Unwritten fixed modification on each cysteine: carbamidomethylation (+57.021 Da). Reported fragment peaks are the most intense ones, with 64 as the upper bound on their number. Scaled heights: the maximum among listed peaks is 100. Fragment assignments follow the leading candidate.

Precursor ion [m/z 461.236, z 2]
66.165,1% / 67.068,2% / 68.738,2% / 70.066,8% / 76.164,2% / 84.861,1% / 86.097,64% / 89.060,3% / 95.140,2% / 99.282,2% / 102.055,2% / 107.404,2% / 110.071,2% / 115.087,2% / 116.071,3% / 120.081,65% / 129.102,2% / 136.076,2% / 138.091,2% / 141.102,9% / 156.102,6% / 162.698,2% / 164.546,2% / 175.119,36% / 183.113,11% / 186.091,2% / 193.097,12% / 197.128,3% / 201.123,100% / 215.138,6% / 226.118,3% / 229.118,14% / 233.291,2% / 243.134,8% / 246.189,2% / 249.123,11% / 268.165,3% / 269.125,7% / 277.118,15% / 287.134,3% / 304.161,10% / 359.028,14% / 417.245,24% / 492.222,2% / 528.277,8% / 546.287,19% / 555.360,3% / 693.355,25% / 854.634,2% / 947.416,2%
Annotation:
86.097  imm(L/I)
102.055  imm(E)
120.081  imm(F)
175.119  y1
201.123  a2
215.138  int. EL-CO
229.118  b2
243.134  int. EL
249.123  int. FE-CO
277.118  int. FE
287.134  y2-NH3
304.161  y2
417.245  y3
528.277  y4-H2O
546.287  y4
693.355  y5
Putative peptide: DLFELER
Est. probability: 99%
Not ruled out: none
Explained intensity: 77% | Cleavages seen: 5 of 6 | Species: Saccharomyces cerevisiae | Residues the ladder does not order: D1-L2

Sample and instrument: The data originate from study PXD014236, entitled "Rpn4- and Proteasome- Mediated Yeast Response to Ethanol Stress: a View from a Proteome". Derived from Saccharomyces cerevisiae. Recorded for this sample: medium: YPD. For digestion, trypsin was used. The instrument in this experiment was Q Exactive HF.